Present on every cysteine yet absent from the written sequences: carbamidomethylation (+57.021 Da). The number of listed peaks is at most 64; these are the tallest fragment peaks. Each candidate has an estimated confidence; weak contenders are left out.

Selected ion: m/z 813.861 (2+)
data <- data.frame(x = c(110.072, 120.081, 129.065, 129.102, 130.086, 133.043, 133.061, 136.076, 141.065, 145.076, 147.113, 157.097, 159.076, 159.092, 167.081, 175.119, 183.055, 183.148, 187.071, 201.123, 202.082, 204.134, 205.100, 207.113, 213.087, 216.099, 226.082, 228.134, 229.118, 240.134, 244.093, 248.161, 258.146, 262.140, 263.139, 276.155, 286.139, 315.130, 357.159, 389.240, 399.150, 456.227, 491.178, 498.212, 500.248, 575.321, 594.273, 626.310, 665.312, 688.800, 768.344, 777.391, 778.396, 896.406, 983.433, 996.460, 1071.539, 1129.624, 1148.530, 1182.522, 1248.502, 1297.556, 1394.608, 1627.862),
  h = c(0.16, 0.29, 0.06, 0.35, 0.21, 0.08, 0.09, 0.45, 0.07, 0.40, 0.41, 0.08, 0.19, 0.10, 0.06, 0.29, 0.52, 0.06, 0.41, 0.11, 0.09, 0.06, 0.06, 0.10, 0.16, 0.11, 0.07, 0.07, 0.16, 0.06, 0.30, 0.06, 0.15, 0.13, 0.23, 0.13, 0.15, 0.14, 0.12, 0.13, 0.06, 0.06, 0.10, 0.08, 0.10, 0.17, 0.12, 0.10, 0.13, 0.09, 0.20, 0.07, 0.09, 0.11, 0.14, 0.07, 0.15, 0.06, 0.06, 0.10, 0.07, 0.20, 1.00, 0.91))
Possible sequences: {"GEVENSSM(ox)AMWLEK": "good, 95%", "GEVENSSMAM(ox)WLEK": "speculative, 5%"}
PTMs: oxidation on M8
Calculated mass: 1625.7065 Da
Bond coverage: 7 of 13
Order taken from the database: G1-E2, E4-M8, A9-M10
Peaks accounted for (best match):
147.113 y1 +K
276.155 y2 +E
389.240 y3 +L
575.321 y4 +W
777.391 y6 +AM
187.071 b2 +GE
286.139 b3 +V
129.102 y1-H2O
130.086 y1-NH3
159.076 a2
258.146 a3
159.092 W immonium

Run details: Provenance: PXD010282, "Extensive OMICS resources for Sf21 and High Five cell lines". Organisms in this study: Spodoptera frugiperda and Trichoplusia ni. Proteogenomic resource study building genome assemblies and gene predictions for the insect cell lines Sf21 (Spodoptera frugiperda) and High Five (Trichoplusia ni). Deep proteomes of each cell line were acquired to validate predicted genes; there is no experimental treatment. Sample details: strain: Sf21; material: cells; extract: tryptic peptides, high pH reversed-phase prefractionated; method: MaxQuant Andromeda peak list, HCD FTMS. The digestion used trypsin. Processing: isotope clusters collapsed and converted to charge 1; other peaks left as measured.